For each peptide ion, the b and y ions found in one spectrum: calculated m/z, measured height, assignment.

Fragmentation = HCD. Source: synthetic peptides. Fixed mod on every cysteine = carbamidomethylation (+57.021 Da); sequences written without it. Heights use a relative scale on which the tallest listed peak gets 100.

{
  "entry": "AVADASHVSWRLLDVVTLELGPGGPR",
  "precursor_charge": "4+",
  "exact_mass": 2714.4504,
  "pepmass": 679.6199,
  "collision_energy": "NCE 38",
  "mz": [171.113,175.119,242.137,270.648,272.172,329.193,357.177,386.215,483.267,515.246,540.289,548.311,590.797,647.339,653.373,703.881,751.373,761.394,782.416,810.928,838.405,860.462,895.500,910.986,996.547,1032.050],
  "rel_int": [16,9,23,4,2,7,5,25,62,3,100,2,4,9,38,8,12,70,27,42,4,20,8,12,6,3],
  "ion": ["b2+","y1+","y5++","y6++","y2+","y3+","b4+","y4+","y5+","b6+","y6+","y11++","b11++","b12++","y7+","b13++","b8+","b14++","y8+","b15++","b9+","b16++","y9+","b17++","y10+","b19++"]
}

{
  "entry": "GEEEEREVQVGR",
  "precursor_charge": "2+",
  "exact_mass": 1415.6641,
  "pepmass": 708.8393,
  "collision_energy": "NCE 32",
  "mz": [175.119,187.071,232.140,316.114,331.209,422.243,445.157,459.267,479.709,486.765,543.739,551.286,558.336,574.199,593.273,615.807,680.329,687.378,730.300,859.343,958.411,1086.470,1185.538,1242.560],
  "rel_int": [40,33,26,11,18,54,5,27,3,87,5,48,32,2,3,100,2,35,10,16,18,28,15,18],
  "ion": ["y1+","b2+","y2+","b3+","y3+","y7++","b4+","y4+","b8++","y8++","b9++","y9++","y5+","b5+","b10++","y10++","y11++","y6+","b6+","b7+","b8+","b9+","b10+","b11+"]
}

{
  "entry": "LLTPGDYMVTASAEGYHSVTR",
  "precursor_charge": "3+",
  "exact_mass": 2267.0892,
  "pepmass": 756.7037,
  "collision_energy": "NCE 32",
  "mz": [175.119,227.175,276.167,300.167,328.223,375.235,410.209,462.267,474.730,510.249,553.765,589.283,599.326,639.807,689.341,754.862,762.389,819.411,836.393,893.907,922.418,948.453,970.944,1019.490,1021.468,1106.522,1177.560,1278.607,1377.676,1508.716],
  "rel_int": [18,100,11,16,27,4,12,28,4,10,17,20,35,37,42,12,10,55,15,5,22,37,58,32,17,66,43,85,27,10],
  "ion": ["y1+","b2+","y2+","y5++","b3+","y3+","y7++","y4+","y8++","y9++","y10++","y11++","y5+","y12++","y13++","y14++","y6+","y7+","y15++","y16++","y17++","y8+","y18++","y9+","y19++","y10+","y11+","y12+","y13+","y14+"]
}

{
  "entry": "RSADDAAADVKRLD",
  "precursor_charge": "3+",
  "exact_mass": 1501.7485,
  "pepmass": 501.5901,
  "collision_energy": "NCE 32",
  "mz": [134.045,247.129,266.166,273.119,308.638,315.178,315.700,344.156,373.214,379.675,403.230,408.732,430.204,437.188,444.251,479.769,531.325,537.283,545.231,616.269,628.821,630.393,673.831,687.306,745.420,758.343,816.457,873.370,887.495,972.438],
  "rel_int": [2,2,4,5,12,3,80,15,24,4,19,39,17,1,18,14,58,3,92,100,3,38,2,61,51,8,38,33,10,1],
  "ion": ["y1+","y2+","y4++","b5++","b6++","b3+","y5++","b7++","y6++","b8++","y3+","y7++","b4+","b9++","y8++","y9++","y4+","y10++","b5+","b6+","b12++","y5+","y13++","b7+","y6+","b8+","y7+","b9+","y8+","b10+"]
}

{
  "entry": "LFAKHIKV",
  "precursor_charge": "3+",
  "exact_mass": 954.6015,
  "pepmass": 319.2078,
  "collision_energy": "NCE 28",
  "mz": [118.086,246.181,248.666,261.160,299.179,332.197,355.721,359.265,460.292,496.324,597.351,710.435],
  "rel_int": [70,100,55,55,14,8,16,72,17,70,60,14],
  "ion": ["y1+","y2+","y4++","b2+","b5++","b3+","b6++","y3+","b4+","y4+","b5+","b6+"]
}

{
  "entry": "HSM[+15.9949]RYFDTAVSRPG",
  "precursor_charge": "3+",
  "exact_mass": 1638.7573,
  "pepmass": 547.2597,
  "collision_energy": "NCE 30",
  "mz": [173.092,225.098,258.150,264.621,329.193,346.153,416.225,419.687,477.200,515.294,527.724,528.235,563.243,586.331,612.777,634.823,687.378,708.340,802.405,949.474,953.393,1054.441],
  "rel_int": [32,90,6,5,6,12,73,14,71,100,36,21,28,71,5,20,59,66,35,7,8,4],
  "ion": ["y2+","b2+","y5++","b4++","y3+","b5++","y4+","b6++","b7++","y5+","b8++","b4+","b9++","y6+","b10++","y11++","y7+","y12++","y8+","y9+","b7+","b8+"]
}

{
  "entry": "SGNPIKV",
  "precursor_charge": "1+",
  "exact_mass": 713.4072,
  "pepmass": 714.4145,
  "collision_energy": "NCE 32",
  "mz": [145.061,246.181,259.104,356.156,359.265,456.318,469.241,570.361,597.336,627.382],
  "rel_int": [2,81,65,100,4,74,38,5,6,2],
  "ion": ["b2+","y2+","b3+","b4+","y3+","y4+","b5+","y5+","b6+","y6+"]
}

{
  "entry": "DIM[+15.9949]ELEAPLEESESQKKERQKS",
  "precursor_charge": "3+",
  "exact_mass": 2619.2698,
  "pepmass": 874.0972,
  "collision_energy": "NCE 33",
  "mz": [229.118,234.145,376.154,505.196,518.305,559.817,618.280,647.347,667.855,732.376,747.323,775.442,796.897,853.439,901.966,903.537,937.484,1002.006,1031.596,1058.548,1118.628,1123.069,1196.587,1247.670,1334.702,1463.745],
  "rel_int": [20,2,40,35,11,3,7,11,5,7,3,14,9,7,100,6,62,56,3,28,9,18,4,3,6,2],
  "ion": ["b2+","y2+","b3+","b4+","y4+","y9++","b5+","y5+","y11++","y12++","b6+","y6+","y13++","y14++","y15++","y7+","y16++","y17++","y8+","y18++","y9+","y19++","y20++","y10+","y11+","y12+"]
}

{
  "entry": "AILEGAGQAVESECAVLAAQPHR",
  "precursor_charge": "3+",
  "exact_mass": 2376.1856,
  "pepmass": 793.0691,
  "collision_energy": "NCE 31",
  "mz": [175.119,185.128,269.148,298.213,312.178,340.185,396.727,409.231,427.255,537.289,555.314,608.326,612.335,669.833,679.363,734.354,740.394,783.888,792.448,811.431,819.407,891.516,910.499,911.947,947.465,962.553,975.976,1039.542,1040.497,1097.039,1122.584,1126.574,1251.626,1255.616,1338.658,1467.701,1566.769,1637.806],
  "rel_int": [22,54,2,21,4,4,4,76,6,25,5,53,3,2,83,6,5,6,100,8,5,33,6,8,2,23,14,3,7,5,27,2,16,2,31,36,14,9],
  "ion": ["y1+","b2+","y4++","b3+","y2+","y6++","y7++","y3+","b4+","y4+","b6+","y5+","b7+","y12++","y6+","y13++","b8+","y14++","y7+","b9+","y15++","y8+","b10+","y17++","y18++","y9+","y19++","b11+","y20++","y21++","y10+","b12+","y11+","b13+","y12+","y13+","y14+","y15+"]
}

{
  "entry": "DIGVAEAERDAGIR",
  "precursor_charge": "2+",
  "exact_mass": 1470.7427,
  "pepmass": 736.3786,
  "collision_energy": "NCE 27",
  "mz": [175.119,229.118,286.140,385.208,416.262,444.238,456.245,531.289,544.278,585.288,622.323,678.865,687.390,785.368,941.469,1016.512,1056.496,1184.554,1297.638],
  "rel_int": [13,2,7,3,58,8,1,2,2,1,6,100,4,2,4,1,44,2,6],
  "ion": ["y1+","b2+","b3+","b4+","y4+","y8++","b5+","y5+","y10++","b6+","y12++","y13++","y6+","b8+","b9+","y9+","b10+","b12+","b13+"]
}

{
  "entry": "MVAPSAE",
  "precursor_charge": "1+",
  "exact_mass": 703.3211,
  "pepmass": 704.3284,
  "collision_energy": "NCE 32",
  "mz": [148.060,219.098,231.116,302.153,306.130,403.182,474.219,486.238],
  "rel_int": [8,13,16,7,13,100,24,1],
  "ion": ["y1+","y2+","b2+","b3+","y3+","y4+","y5+","b5+"]
}

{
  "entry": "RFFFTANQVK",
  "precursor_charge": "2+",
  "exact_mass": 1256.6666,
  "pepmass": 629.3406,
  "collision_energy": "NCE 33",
  "mz": [147.113,246.181,304.177,350.184,374.240,385.703,442.724,451.245,488.283,506.754,556.288,559.320,598.314,660.367,699.361,770.398,807.436,884.441,954.504,1012.500,1101.573,1111.568],
  "rel_int": [55,32,5,5,4,4,19,23,5,20,2,4,40,4,55,89,4,100,3,89,4,21],
  "ion": ["y1+","y2+","b2+","b5++","y3+","b6++","b7++","b3+","y4+","b8++","b9++","y5+","b4+","y6+","b5+","b6+","y7+","b7+","y8+","b8+","y9+","b9+"]
}

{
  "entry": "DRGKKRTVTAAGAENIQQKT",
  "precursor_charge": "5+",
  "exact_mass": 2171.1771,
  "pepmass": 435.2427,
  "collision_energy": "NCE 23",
  "mz": [120.066,248.160,252.642,309.184,348.209,366.206,371.888,376.219,395.567,414.574,430.727,438.253,481.267,504.278,519.281,521.809,556.976,557.328,592.847,599.662,617.362,621.357,656.876,721.397,731.405,778.419],
  "rel_int": [8,7,4,11,1,3,3,18,11,29,1,77,67,48,100,2,10,13,11,1,7,37,50,49,4,13],
  "ion": ["y1+","y2+","y4++","y5++","b9+++","y6++","b10+++","y3+","b11+++","b12+++","y7++","b13+++","b14+++","y4+","b15+++","b9++","b16+++","b10++","b11++","b17+++","y5+","b12++","b13++","b14++","y6+","b15++"]
}

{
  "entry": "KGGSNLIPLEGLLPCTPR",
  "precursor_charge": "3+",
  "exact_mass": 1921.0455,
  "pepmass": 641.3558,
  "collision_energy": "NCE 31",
  "mz": [272.172,315.655,335.698,372.197,373.219,384.224,444.220,505.287,533.250,533.798,557.304,590.340,626.840,630.303,670.388,743.387,856.471,880.525,913.492,1009.568,1042.535,1066.589,1155.619,1179.673,1252.672,1292.757],
  "rel_int": [3,24,3,3,2,4,2,2,5,8,12,1,3,100,41,17,4,5,12,2,6,24,1,10,4,2],
  "ion": ["y2+","y5++","b7++","y6++","y3+","b8++","b5+","b10++","y4+","b11++","b6+","b12++","y11++","y5+","b7+","y6+","y7+","b9+","y8+","b10+","y9+","b11+","y10+","b12+","y11+","b13+"]
}